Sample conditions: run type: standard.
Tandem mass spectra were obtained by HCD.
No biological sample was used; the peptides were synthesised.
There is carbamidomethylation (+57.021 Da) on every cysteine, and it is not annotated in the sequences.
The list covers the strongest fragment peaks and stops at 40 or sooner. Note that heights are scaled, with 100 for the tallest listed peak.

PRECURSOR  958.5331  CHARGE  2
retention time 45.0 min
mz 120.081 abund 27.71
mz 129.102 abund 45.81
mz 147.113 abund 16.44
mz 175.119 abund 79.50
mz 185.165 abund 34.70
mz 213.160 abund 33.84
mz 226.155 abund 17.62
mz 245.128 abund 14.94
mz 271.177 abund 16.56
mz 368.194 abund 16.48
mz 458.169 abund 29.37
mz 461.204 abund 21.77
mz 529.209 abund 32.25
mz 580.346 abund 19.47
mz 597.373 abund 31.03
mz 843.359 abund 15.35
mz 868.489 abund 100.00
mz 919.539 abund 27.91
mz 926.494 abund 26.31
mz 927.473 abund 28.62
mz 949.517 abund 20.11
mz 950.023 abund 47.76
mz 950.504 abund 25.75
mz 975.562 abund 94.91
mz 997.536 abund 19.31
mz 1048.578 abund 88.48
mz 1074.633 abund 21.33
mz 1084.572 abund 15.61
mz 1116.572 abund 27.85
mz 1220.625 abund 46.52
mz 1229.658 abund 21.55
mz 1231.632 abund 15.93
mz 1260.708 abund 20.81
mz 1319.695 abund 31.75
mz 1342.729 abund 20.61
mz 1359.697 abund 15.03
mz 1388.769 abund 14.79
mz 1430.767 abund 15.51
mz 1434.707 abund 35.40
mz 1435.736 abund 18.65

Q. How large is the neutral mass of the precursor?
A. That works out to 1915.052 Da: (m/z − 1.00728) × 2.

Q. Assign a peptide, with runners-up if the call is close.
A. LVIRDVGDESFQVGILR (confidence 0.99)

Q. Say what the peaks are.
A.
120.081	immonium F
175.119	y1
185.165	a2
213.160	b2
271.177	y2-NH3
580.346	b5-NH3
597.373	b5
868.489	b8
919.539	y8
949.517	prec-H2O(2+)
950.023	prec-NH3(2+)
997.536	b9
1048.578	y9
1084.572	b10
1220.625	y11
1231.632	b11
1319.695	y12
1359.697	b12
1434.707	y13

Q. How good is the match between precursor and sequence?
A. Calculation gives m/z 958.5336, hence an error of -0.6 ppm.

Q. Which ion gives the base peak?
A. At m/z 868.489: b8, corresponding to the first 8 residues (LVIRDVGD), charge 1+.

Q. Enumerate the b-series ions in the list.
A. b2, b5, b8, b9, b10, b11 and b12.

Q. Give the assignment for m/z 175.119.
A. The ion y1 accounts for m/z 175.119: the last residue (R), charge 1+.